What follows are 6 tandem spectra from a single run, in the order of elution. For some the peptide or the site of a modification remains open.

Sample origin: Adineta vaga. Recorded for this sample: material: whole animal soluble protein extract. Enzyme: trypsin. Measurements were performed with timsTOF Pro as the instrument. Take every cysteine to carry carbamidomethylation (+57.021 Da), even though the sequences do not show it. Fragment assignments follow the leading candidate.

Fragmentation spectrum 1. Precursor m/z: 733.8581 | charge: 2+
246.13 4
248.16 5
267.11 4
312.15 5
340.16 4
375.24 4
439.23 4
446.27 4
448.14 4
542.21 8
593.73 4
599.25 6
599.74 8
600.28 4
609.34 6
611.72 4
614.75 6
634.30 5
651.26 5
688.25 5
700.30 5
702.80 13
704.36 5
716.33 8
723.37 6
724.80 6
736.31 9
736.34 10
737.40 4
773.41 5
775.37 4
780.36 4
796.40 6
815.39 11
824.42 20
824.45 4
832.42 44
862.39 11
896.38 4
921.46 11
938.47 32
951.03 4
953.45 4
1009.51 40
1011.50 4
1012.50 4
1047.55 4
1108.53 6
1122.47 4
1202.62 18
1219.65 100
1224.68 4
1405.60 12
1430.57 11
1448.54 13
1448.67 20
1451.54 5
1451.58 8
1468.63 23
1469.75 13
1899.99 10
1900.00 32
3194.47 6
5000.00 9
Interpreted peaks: y3+ (375.24), y4+ (446.27), y5+ (609.34), y6+ (737.40), y7+ (824.42), y8-NH3+ (921.46), y8+ (938.47), y9+ (1009.51), y11-NH3+ (1202.62), y11+ (1219.65)
Top candidate: SCPLANSQYATVR, 0.99

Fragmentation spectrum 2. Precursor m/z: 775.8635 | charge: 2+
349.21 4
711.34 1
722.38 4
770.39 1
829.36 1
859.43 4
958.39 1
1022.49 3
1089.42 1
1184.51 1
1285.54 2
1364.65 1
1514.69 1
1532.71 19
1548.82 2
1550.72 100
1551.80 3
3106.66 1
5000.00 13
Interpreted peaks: y3+ (349.21), y12++ (711.34), y6+ (722.38), b7+ (829.36), y7+ (859.43), b8+ (958.39), y8+ (1022.49), b9+ (1089.42), b10-H2O+ (1184.51), b11-H2O+ (1285.54), y11+ (1364.65), p+ (1550.72)
Top candidate: EGNDLYHEMITTK, 0.90

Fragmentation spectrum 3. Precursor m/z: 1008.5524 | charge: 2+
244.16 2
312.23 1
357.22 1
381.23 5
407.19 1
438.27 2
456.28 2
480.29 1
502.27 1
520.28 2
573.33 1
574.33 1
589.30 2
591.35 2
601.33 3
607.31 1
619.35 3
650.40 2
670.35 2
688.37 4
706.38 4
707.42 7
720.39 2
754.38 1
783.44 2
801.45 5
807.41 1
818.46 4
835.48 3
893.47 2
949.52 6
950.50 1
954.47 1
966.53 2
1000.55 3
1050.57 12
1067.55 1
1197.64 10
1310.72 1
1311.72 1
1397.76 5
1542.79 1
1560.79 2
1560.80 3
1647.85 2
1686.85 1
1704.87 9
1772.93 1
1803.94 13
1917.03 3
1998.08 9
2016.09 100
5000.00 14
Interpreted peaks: y2+ (244.16), b3+ (312.23), int LVGS (357.22), y3+ (381.23), int VGSY (407.19), b5-H2O+ (438.27), b5+ (456.28), y4+ (480.29), a6+ (591.35), b6-H2O+ (601.33), b6+ (619.35), y6+ (650.40), b7-H2O+ (688.37), b7+ (706.38), y7+ (707.42), b8-H2O+ (801.45), y8-NH3+ (818.46), y8+ (835.48), y17-H2O++ (893.47), y9+ (949.52), y18-NH3++ (950.50), b9+ (966.53), y10+ (1050.57), y11+ (1197.64), y12+ (1310.72), y12+ isotope (1311.72), y13+ (1397.76), y14-H2O+ (1542.79), y14+ (1560.80), y15+ (1647.85), y16-H2O+ (1686.85), y16+ (1704.87), b17+ (1772.93), y17+ (1803.94), y18+ (1917.03), p+ (2016.09)
Top candidate: VLVGSYSIFTNQGGLVHPK, 0.99

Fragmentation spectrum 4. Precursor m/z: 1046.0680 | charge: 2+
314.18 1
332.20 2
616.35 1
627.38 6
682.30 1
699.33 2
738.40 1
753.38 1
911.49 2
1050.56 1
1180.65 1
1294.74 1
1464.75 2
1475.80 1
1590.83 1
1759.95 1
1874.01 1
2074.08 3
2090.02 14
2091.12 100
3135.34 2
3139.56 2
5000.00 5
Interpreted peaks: b3-H2O+ (314.18), b3+ (332.20), b6+ (616.35), y6+ (627.38), y14++ (738.40), b10+ (1050.56), b14+ (1464.75), y14+ (1475.80), b17+ (1759.95), p+ (2091.12)
Top candidate: FALVANPSHLEAVDPVVQGK, 0.90

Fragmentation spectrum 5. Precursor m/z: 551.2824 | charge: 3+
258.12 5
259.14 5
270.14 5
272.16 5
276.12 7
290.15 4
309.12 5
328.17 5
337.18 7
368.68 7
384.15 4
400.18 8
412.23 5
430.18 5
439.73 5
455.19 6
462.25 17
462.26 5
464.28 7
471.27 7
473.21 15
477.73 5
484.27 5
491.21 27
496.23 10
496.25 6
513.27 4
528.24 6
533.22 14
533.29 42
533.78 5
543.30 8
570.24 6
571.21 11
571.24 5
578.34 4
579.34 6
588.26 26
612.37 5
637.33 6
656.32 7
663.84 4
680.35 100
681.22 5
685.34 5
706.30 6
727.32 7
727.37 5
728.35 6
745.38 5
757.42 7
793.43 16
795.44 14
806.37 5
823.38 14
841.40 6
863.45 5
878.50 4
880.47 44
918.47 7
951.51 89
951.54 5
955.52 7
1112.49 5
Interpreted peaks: int IAS (272.16), b3+ (276.12), int STNP (400.18), y3+ (462.25), b5+ (491.21), y4+ (533.29), b6-NH3+ (571.24), b6+ (588.26), y5+ (680.35), y6+ (793.43), b9-H2O+ (841.40), y7+ (880.47), y8+ (951.51)
Top candidate: STSTNPIASIFAWTR, 0.90

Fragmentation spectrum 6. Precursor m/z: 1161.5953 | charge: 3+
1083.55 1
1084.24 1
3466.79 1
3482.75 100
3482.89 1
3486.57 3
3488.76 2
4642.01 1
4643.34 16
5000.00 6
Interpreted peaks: y28+++ (1083.55), p+ (3482.75)
Top candidate: FSPDKVDTMIVQAISLLDDLDKEVNNYIMR, 0.60